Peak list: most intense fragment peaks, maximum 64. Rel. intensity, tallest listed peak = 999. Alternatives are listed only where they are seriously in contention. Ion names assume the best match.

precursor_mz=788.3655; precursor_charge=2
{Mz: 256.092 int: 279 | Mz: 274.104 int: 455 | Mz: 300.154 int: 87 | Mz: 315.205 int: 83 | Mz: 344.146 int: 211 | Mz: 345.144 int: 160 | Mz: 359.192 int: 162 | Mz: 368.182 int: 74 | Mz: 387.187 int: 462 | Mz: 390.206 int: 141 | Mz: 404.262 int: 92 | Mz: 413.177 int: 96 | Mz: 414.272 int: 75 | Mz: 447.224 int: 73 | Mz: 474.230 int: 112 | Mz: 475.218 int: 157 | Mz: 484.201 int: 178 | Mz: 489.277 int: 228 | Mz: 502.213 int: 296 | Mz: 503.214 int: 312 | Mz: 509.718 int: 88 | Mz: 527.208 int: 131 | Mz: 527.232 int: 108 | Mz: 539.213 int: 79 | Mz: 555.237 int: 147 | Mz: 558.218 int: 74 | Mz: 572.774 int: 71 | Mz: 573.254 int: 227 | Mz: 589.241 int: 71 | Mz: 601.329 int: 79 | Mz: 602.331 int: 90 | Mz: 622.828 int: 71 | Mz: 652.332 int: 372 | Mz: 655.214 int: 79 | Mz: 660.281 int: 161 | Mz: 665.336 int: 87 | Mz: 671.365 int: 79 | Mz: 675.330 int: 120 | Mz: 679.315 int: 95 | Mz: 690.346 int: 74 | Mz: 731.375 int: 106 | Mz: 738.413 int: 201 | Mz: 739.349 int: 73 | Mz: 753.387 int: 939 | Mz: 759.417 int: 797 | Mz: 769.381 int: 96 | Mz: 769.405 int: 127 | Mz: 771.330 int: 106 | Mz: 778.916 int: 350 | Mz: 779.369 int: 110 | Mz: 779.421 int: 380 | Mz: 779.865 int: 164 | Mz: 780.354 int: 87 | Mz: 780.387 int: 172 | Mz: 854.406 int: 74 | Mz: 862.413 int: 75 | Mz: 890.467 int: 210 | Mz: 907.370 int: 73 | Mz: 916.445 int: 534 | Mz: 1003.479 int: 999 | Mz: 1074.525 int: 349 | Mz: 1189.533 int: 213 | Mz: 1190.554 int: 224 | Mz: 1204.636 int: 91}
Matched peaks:
m/z 390.206: y_3
m/z 489.277: y_4
m/z 652.332: y_5
m/z 753.387: y_6
m/z 916.445: y_7
m/z 1003.479: y_8
m/z 1074.525: y_9
m/z 1189.533: y_10
m/z 274.104: b_3
m/z 387.187: b_4
m/z 502.213: b_5
m/z 573.254: b_6
m/z 660.281: b_7
m/z 256.092: b_3-18
m/z 484.201: b_5-18
m/z 555.237: b_6-18
m/z 359.192: a_4
m/z 779.369: precursor-18^2
m/z 779.865: precursor-17^2
m/z 300.154: internal-LDA
m/z 344.146: internal-DLD
Call: ASDLDASYTYVNTR (confidence 99%)
Molecular formula: C67H102N18O26; Calculated monoisotopic mass: 1574.7213 Da; Backbone bonds with an ion: 9 of 13; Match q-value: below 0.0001; Order not shown by the fragments: A1-D3, N12-R14

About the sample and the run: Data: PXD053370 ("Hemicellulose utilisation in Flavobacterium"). The sample originates from Flavobacterium sp. F52. The protease used was trypsin. Spectra from Orbitrap Fusion.